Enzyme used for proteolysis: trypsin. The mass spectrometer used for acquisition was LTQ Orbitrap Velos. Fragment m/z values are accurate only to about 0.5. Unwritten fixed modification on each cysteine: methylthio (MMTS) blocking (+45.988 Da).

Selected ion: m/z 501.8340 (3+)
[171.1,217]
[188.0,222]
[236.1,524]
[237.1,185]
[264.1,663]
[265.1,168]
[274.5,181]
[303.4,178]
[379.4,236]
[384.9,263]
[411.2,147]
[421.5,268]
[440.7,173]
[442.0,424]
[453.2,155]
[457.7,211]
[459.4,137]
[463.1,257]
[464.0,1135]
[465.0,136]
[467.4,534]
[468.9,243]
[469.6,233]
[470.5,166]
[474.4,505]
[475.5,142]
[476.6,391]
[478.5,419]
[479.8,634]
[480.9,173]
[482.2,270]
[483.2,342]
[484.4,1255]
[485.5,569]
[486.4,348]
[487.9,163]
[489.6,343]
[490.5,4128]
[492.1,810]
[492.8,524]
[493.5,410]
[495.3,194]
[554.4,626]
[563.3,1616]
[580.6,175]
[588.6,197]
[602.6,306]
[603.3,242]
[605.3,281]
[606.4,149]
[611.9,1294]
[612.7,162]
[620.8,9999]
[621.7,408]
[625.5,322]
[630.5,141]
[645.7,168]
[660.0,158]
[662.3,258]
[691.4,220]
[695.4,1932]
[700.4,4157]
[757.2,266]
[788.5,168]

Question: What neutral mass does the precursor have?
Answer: 1502.480 Da [(m/z − 1.00728) × 3].

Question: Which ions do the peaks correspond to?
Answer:
- a2, 236.1
- b2, 264.1
- y6++, 384.9
- y11+++, 464.0
- y9++, 563.3
- y5, 605.3
- y5 13C, 606.4
- y10-H2O++, 611.9
- y10++, 620.8
- y11++, 695.4

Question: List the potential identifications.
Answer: NCDENNYGHSCR
P(correct): 99%
Could also be: nothing close

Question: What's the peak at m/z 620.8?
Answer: The ion y10++ gives the peak at m/z 620.8; it corresponds to the last 10 residues (DENNYGHSCR), charge 2+.

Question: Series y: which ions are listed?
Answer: y5, y6, y9, y10 and y11.

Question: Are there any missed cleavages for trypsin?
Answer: None were missed.